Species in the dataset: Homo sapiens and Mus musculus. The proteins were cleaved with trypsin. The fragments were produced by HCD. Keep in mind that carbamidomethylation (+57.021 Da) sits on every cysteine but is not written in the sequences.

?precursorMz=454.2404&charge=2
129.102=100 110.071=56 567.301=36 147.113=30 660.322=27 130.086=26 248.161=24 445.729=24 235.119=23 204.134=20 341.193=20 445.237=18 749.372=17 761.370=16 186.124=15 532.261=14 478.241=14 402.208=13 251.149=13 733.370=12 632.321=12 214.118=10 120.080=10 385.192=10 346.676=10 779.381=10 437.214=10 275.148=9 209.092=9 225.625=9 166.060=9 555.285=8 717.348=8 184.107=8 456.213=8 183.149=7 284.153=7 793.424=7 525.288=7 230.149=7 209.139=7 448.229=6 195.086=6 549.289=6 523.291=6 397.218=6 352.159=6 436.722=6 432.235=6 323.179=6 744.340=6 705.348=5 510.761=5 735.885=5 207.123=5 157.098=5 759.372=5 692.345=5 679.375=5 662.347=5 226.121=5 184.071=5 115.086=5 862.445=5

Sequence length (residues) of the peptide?
Length: 7 residues.

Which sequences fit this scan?
NNRFQTK
Match confidence: confident, 99%
Other candidates: none in contention

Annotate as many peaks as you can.
120.080 (immonium F) | 129.102 (y1-H2O+) | 130.086 (y1-NH3+) | 147.113 (y1+) | 230.149 (y2-H2O+) | 248.161 (y2+) | 385.192 (b3+) | 397.218 (y6++) | 432.235 (int RFQ) | 445.237 (prec-H2O++) | 445.729 (prec-NH3++) | 523.291 (y4+) | 532.261 (b4+) | 632.321 (a5+) | 660.322 (b5+) | 679.375 (y5+) | 733.370 (a6+) | 744.340 (b6-NH3+) | 761.370 (b6+) | 793.424 (y6+)

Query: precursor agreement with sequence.
Taking 454.2409 as the calculated m/z, the error equals -1.0 ppm.

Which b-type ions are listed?
b3, b4, b5 and b6.

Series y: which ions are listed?
y1, y2, y4, y5 and y6.